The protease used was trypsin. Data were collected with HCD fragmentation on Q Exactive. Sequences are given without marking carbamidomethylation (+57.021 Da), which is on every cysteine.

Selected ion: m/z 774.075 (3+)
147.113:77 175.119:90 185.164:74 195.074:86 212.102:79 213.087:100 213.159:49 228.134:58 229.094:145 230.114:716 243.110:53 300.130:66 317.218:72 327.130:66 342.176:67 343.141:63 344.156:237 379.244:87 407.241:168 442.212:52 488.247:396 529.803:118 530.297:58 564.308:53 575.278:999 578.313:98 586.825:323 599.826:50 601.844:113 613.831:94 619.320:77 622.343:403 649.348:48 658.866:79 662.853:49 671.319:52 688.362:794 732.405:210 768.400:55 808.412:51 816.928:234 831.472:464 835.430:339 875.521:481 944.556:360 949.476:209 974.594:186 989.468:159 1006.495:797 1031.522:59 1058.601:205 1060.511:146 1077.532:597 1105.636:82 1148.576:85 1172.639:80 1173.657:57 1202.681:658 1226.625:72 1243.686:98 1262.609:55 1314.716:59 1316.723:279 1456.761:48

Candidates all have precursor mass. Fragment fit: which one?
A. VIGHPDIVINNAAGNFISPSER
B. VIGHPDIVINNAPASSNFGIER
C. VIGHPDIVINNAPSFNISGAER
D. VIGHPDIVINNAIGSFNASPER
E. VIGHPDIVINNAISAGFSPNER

Choice A (VIGHPDIVINNAAGNFISPSER). The number of matched b and y ions is 24 for A, 16 for B, 16 for C, 17 for D and 16 for E.

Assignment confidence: 0.99
Fragment ions: 175.119 [y1+], 185.164 [a2+], 213.087 [int PD], 213.159 [b2+], 228.134 [int IN], 229.094 [int NN], 243.110 [int AGN], 300.130 [int NNA], 342.176 [int INN], 379.244 [a4+], 407.241 [b4+], 488.247 [y4+], 529.803 [b10++], 575.278 [y5+], 578.313 [b11-NH3++], 586.825 [b11++], 613.831 [b12-NH3++], 619.320 [b6+], 622.343 [b12++], 649.348 [b13-NH3++], 688.362 [y6+], 732.405 [b7+], 768.400 [parent-NH3+++], 808.412 [b16-NH3++], 816.928 [b16++], 831.472 [b8+], 835.430 [y7+], 944.556 [b9+], 949.476 [y8+], 989.468 [y9-NH3+], 1006.495 [y9+], 1058.601 [b10+], 1060.511 [y10-NH3+], 1077.532 [y10+], 1148.576 [y11+], 1172.639 [b11+], 1243.686 [b12+], 1262.609 [y12+], 1314.716 [b13+]
Probably co-isolated: TQNPMVTGTSVLGLK (2+, m/z 773.42): 147.113 [y1+], 230.114 [b2+], 317.218 [y3+], 344.156 [b3+], 671.319 [b6+], 875.521 [y9+], 974.594 [y10+], 1202.681 [y12+], 1316.723 [y13+]